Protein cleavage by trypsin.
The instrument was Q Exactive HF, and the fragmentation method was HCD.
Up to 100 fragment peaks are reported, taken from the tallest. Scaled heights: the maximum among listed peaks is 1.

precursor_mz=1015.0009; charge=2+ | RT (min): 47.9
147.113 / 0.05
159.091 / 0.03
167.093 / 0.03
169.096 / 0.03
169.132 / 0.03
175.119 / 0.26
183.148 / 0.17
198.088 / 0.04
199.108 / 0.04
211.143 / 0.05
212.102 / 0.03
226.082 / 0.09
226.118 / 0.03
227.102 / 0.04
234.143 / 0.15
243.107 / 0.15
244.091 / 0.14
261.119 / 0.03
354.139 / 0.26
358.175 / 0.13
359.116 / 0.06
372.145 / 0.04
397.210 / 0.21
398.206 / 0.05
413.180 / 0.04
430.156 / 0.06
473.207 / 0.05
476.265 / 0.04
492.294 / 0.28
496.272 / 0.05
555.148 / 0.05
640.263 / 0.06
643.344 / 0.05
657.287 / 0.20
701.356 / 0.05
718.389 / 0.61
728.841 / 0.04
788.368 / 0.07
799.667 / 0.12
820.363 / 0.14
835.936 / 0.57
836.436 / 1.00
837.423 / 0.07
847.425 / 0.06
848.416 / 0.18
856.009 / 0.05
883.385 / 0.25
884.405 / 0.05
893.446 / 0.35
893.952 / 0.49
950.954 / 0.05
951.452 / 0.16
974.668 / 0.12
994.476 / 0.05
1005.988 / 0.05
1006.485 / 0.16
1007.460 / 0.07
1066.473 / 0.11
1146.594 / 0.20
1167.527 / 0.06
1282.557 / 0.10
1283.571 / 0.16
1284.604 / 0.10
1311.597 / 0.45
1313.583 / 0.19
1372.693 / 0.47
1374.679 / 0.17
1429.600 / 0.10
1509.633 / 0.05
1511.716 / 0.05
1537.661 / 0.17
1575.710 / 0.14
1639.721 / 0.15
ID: AGDDAARPEWLEPEFGIR
Assignment confidence: 0.90
Other candidates: none close
Theoretical neutral mass: 2027.9701 Da | Bonds covered: 10 of 17 | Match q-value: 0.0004 | Observed mass: 2027.987 Da | Order taken from the database: A1-G2, A6-R7, P8-E9, W10-L11, P13-E14, F15-I17
Peak assignments:
  159.091 imm W
  175.119 y_1+
  199.108 internal PE-CO
  226.082 b_3-H2O+
  227.102 internal PE
  244.091 b_3+
  359.116 b_4+
  413.180 internal PEW
  430.156 b_5+
  492.294 y_4+
  640.263 b_7-NH3+
  657.287 b_7+
  701.356 y_6-NH3+
  718.389 y_6+
  835.936 y_14++
  836.436 y_14++ isotope
  847.425 y_7+
  883.385 b_9+
  893.446 y_15++
  893.952 y_15++ isotope
  950.954 y_16++
  1005.988 precursor-H2O++
  1006.485 precursor-NH3++
  1146.594 y_9+
  1311.597 b_12+
  1372.693 y_11+